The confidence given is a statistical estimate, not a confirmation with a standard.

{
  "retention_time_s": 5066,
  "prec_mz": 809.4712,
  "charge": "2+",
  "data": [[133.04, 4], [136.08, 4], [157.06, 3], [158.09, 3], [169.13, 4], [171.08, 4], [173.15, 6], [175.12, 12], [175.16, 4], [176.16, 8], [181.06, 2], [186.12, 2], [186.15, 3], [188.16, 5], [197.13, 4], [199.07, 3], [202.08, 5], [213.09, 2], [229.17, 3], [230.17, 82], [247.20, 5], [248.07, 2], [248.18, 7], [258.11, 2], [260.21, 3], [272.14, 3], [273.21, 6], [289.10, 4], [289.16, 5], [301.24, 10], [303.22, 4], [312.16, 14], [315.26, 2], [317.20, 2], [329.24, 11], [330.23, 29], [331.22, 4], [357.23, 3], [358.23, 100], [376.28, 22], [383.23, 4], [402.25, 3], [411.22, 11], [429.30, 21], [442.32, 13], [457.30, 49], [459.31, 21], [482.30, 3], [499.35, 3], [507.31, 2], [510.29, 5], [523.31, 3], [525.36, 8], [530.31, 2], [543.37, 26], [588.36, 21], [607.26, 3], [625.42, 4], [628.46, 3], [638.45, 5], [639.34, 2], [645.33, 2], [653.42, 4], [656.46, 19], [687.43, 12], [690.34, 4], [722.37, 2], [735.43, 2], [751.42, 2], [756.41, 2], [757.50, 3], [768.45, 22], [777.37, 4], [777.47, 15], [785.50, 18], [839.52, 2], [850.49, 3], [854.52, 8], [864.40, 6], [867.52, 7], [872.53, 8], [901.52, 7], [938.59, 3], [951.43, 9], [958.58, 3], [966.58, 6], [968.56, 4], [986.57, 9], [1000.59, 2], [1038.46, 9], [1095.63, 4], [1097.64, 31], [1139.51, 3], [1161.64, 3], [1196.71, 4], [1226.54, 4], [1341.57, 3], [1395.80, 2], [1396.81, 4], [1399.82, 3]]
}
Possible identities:
1. [TMT6plex]-QVPVDVVEM[Oxidation]K[TMT6plex] [very strong, 99%]
Modifications: a TMT 6/10/11-plex tag on the N-terminus, oxidation on M9 and a TMT 6/10/11-plex tag on K10; Molecular formula: C66[13C]8H126N14[15N]2O21S; Intensity explained: 59%; Backbone bonds with an ion: 8 of 9; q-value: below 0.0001; Taxon: Mus musculus; Stretches of unproven order: P3-V4
Interpreted peaks:
- tag ion, 230.17
- PVD internal, 312.16
- a1, 330.23
- b1, 358.23
- y1, 376.28
- VPVD internal, 411.22
- a2, 429.30
- b2, 457.30
- y2-CH4SO, 459.31
- PVDVV internal, 510.29
- y2, 523.31
- y3-CH4SO, 588.36
- a4, 625.42
- PVDVVE internal, 639.34
- b4, 653.42
- y4-CH4SO, 687.43
- y4, 751.42
- b5, 768.45
- prec-CH4SO++, 777.47
- a6, 839.52
- y5, 850.49
- b6, 867.52
- y6-CH4SO, 901.52
- a7, 938.59
- b7, 966.58
- y7-CH4SO, 1000.59
- b8, 1095.63
- y8-CH4SO, 1097.64
- y8, 1161.64
- y9-CH4SO, 1196.71

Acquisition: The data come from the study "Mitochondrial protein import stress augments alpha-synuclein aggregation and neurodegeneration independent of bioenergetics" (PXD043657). Species of origin: Mus musculus. Conditions of this sample: material: spinal cord, Triton X-100 insoluble fraction; extract: 0.5% Triton X-100 insoluble fraction. The protease here was trypsin. Spectrometer: Orbitrap Fusion Lumos.